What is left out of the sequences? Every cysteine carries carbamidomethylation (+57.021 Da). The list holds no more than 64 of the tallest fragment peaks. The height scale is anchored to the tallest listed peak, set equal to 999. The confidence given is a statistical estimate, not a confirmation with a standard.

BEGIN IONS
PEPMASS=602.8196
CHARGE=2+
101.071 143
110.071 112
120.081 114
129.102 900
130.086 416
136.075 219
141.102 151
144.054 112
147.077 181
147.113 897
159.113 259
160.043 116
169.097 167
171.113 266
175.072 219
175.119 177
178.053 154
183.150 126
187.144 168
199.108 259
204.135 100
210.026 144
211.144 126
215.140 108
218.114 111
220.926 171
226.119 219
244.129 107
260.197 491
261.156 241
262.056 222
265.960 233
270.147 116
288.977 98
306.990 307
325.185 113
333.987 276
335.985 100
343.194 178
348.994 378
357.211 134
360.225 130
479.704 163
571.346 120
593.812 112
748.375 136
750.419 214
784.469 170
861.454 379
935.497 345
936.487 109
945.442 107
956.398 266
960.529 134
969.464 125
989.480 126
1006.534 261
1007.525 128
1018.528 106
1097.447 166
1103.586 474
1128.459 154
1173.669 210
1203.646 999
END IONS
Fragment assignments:
- 147.113: y1 +K
- 204.135: y2 +G
- 261.156: y3 +G
- 360.225: y4 +V
- 750.419: y7 +YVQ
- 935.497: y9 +GQ
- 1006.534: y10 +A
- 1103.586: y11 +P
- 199.108: b2 +TP
- 270.147: b3 +A
- 129.102: y1-H2O
- 130.086: y1-NH3
- 244.129: y3-NH3
- 343.194: y4-NH3
- 861.454: y8-NH3
- 171.113: a2
- 593.812: p-H2O++
- 226.119: internal PAG
- 101.071: imm(Q)
- 136.075: imm(Y)
Candidates, best first:
1. TPAGQYVQVGGK: 99%
Elemental formula: C53H85N15O17; Explained intensity: 42%; Bonds covered: 8 of 11; Measured neutral mass: 1203.625 Da; Residues the ladder does not order: G4-Q5, Y6-Q8

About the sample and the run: Digestion protease: trypsin. Peaks come from MaxQuant's processed lists, in which most multiply charged fragments are given as 1+.